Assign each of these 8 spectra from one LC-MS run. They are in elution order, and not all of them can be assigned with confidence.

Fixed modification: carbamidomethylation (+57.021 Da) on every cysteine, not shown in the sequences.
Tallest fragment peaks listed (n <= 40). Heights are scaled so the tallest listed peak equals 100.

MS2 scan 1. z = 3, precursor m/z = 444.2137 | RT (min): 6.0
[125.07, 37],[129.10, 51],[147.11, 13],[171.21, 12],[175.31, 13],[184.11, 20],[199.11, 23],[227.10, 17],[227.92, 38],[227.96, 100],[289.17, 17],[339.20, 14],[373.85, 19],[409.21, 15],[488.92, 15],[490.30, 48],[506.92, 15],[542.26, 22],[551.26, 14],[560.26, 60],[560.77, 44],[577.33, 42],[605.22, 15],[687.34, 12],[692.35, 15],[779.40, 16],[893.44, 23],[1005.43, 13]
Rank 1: NPPENSDSGTGKK
Probability: 0.99
Chemical formula: C53H87N17O23
Cleavages seen: 7 of 12
Ion assignments: 560.26 y11^2+, 129.10 y1-H2O, 490.30 y5, 577.33 y6, 893.44 y9, 184.11 a2, 373.85 y11^3+, 289.17 y6^2+, 779.40 y8, 692.35 y7, 551.26 y11-H2O^2+, 1005.43 y10-NH3, 147.11 y1

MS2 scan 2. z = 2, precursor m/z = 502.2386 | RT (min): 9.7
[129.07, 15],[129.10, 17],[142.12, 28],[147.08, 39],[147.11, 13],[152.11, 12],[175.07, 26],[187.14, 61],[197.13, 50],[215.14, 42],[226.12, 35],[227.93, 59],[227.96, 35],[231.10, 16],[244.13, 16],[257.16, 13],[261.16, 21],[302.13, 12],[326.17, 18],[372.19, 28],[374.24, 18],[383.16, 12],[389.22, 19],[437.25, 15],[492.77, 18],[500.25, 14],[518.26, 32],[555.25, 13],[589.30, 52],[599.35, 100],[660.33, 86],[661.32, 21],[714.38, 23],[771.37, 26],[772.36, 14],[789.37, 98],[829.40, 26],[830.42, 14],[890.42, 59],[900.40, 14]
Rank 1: SSDDPQVQK
Probability: 0.99
Chemical formula: C40H66N12O18
Cleavages seen: 5 of 8
Ion assignments: 599.35 y5, 147.08 a2, 829.40 y7, 175.07 b2, 714.38 y6, 374.24 y3, 129.10 y1-H2O, 257.16 y2-H2O, 147.11 y1
Apparently also in the isolation window: LTEAAEQNK/2 at m/z 502.26, with 215.14 b2, 261.16 y2, 389.22 y3, 518.26 y4, 589.30 y5, 660.33 y6, 789.37 y7, 890.42 y8

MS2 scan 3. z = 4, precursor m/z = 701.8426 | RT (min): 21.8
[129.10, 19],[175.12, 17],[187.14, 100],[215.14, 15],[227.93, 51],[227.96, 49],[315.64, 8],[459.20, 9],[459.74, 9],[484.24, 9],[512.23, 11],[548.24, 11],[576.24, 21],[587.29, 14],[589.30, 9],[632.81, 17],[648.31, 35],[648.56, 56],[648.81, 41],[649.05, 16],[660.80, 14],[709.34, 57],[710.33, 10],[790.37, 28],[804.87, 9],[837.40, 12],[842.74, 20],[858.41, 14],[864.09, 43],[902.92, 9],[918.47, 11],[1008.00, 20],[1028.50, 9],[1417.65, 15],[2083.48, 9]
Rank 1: TLPGM[+15.9949]HHPIQMKPADSEKSNAVEDR
Probability: 0.80
Runners-up: TLPGMHHPIQM[+15.9949]KPADSEKSNAVEDR (0.10)
The peaks do not settle the modification site.
Ion assignments, taking the likeliest candidate: 187.14 a2, 709.34 y13^2+, 648.56 y23^4+ 13C, 864.09 y23^3+, 648.81 y23^4+ 13C2, 648.31 y23^4+, 790.37 b7, 576.24 int(PGM[+15.9949]HH), 1008.00 b18^2+, 175.12 y1, 215.14 b2, 1417.65 y13, 660.80 y12^2+, 918.47 y8, 589.30 y5, 902.92 y16^2+

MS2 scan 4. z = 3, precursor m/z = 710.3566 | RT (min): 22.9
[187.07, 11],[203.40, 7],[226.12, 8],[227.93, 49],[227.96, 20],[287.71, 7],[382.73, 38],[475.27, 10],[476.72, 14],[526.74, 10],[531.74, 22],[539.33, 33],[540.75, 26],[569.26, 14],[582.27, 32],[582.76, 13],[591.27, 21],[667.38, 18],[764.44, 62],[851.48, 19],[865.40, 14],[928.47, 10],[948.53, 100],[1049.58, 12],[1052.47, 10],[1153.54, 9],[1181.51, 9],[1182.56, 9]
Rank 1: DASPGRGSHSQTPSPGAPPLGR
Probability: 0.90
Chemical formula: C88H141N31O31
Cleavages seen: 10 of 21
Ion assignments: 948.53 y10, 764.44 y8, 382.73 y8^2+, 539.33 y5, 582.27 b12-H2O^2+, 540.75 b11^2+, 531.74 b11-H2O^2+, 591.27 b12^2+, 851.48 y9, 667.38 y7, 865.40 b9, 476.72 b10^2+, 582.76 b12-NH3^2+, 1049.58 y11, 187.07 b2, 928.47 y19^2+, 1181.51 b12, 1153.54 a12, 226.12 int(PGA)

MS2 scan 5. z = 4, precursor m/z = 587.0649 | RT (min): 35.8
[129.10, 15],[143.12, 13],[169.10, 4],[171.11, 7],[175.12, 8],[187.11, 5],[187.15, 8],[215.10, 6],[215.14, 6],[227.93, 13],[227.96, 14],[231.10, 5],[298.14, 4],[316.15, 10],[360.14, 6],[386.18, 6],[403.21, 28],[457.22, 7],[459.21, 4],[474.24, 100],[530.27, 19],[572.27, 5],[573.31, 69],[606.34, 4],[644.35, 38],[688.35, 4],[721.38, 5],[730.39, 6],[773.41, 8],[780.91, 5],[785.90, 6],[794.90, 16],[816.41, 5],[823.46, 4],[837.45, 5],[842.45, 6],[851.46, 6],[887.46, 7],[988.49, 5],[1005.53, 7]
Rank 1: VDTLEKSNTKLTEELAVANNR
Probability: 0.99
Chemical formula: C98H169N29O37
Cleavages seen: 12 of 20
Species: Heterocephalus glaber
Ion assignments: 474.24 y4, 573.31 y5, 644.35 y6, 403.21 y3, 530.27 b14^3+, 794.90 b14^2+, 143.12 int(AV-CO), 316.15 b3, 175.12 y1, 187.15 int(TL-CO), 773.41 b7, 457.22 y4-NH3, 171.11 int(AV), 887.46 b8, 215.14 int(TL), 785.90 b14-H2O^2+, 730.39 b13^2+, 386.18 y3-NH3, 851.46 b15^2+, 215.10 b2, 842.45 b15-H2O^2+, 187.11 a2, 231.10 int(TE), 988.49 b9, 721.38 b13-H2O^2+, 459.21 int(DTLE), 606.34 b11-H2O^2+, 298.14 b3-H2O

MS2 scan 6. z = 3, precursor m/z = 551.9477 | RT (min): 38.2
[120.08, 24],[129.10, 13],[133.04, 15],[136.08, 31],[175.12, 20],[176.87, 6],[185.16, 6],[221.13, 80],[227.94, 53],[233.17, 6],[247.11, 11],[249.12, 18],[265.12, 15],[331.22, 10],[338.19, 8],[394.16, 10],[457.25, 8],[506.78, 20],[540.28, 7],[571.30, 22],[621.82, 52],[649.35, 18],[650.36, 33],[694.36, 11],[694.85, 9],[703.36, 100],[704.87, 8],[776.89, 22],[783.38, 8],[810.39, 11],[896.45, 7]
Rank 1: TFYTEVLNEPERR
Probability: 0.99
Chemical formula: C73H112N20O24
Cleavages seen: 8 of 12
Ion assignments: 703.36 y11^2+, 221.13 a2, 621.82 y10^2+, 136.08 imm(Y), 120.08 imm(F), 776.89 y12^2+, 571.30 y9^2+, 506.78 y8^2+, 175.12 y1, 249.12 b2, 265.12 int(YT), 694.36 y11-H2O^2+, 247.11 int(YT-H2O), 331.22 y2, 394.16 int(YTE), 694.85 y11-NH3^2+, 783.38 y6-NH3, 457.25 y7^2+, 540.28 y4-NH3, 896.45 y7-NH3

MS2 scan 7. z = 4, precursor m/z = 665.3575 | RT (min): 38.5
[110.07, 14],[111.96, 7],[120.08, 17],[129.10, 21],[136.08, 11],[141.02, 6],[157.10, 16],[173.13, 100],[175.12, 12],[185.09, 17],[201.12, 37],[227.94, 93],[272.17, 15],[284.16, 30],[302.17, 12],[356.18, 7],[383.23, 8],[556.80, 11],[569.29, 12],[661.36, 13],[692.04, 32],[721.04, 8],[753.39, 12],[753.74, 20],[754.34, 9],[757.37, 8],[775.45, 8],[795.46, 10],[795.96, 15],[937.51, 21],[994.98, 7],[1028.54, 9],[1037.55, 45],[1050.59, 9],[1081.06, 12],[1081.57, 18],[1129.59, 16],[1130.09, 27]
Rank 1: TVTVPSPEEEPKGEKIYLYTHLK
Probability: 0.90
Chemical formula: C122H192N28O38
Cleavages seen: 9 of 22
Species: Heterocephalus glaber
Ion assignments: 173.13 a2, 1037.55 y17^2+, 201.12 b2, 692.04 y17^3+, 284.16 b3-H2O, 1130.09 y19^2+ 13C, 937.51 y7, 129.10 y1-H2O, 1081.57 b19^2+ 13C, 185.09 int(PS), 1129.59 y19^2+, 157.10 int(PS-CO), 795.96 y13^2+ 13C, 110.07 imm(H), 661.36 y5, 302.17 b3, 753.39 y19^3+, 1081.06 b19^2+, 136.08 imm(Y), 795.46 y13^2+, 1028.54 y17-H2O^2+, 1050.59 y8, 383.23 b4-H2O, 721.04 b19^3+

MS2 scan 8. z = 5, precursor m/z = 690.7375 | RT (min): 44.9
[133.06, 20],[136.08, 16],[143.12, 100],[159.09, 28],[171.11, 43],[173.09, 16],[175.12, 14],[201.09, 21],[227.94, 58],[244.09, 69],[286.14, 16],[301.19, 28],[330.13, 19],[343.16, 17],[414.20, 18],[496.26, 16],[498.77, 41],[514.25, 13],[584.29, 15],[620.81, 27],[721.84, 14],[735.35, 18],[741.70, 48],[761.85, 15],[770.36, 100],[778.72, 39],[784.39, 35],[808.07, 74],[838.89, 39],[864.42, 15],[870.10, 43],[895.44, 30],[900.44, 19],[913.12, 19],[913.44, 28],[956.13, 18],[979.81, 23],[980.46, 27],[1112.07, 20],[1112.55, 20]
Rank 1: GLDQVAEEWAQGTFKLHPSDEDIHTANERR
Probability: 0.99
Chemical formula: C148H225N45O51
Cleavages seen: 17 of 29
Ion assignments: 143.12 a2, 770.36 y13^2+, 808.07 y21^3+, 244.09 int(DQ), 741.70 y19^3+, 870.10 y22^3+, 171.11 b2, 498.77 y8^2+, 838.89 y14^2+, 784.39 y20^3+, 895.44 y15^2+, 159.09 imm(W), 620.81 y10^2+, 979.81 y25^3+, 201.09 int(AE), 1112.07 y19^2+, 913.12 y23^3+, 330.13 int(AEE), 956.13 y24^3+, 414.20 b4, 343.16 int(DQV), 286.14 b3, 173.09 int(TA), 761.85 y13-NH3^2+, 584.29 b6, 721.84 y12^2+, 175.12 y1

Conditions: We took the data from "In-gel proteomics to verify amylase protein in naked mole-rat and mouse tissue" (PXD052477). Species in the dataset: Mus musculus and Heterocephalus glaber. The sample: extract: in-gel tryptic digest. The proteins had been digested by trypsin. Tandem mass spectra were obtained on Orbitrap Exploris 480 by means of HCD fragmentation.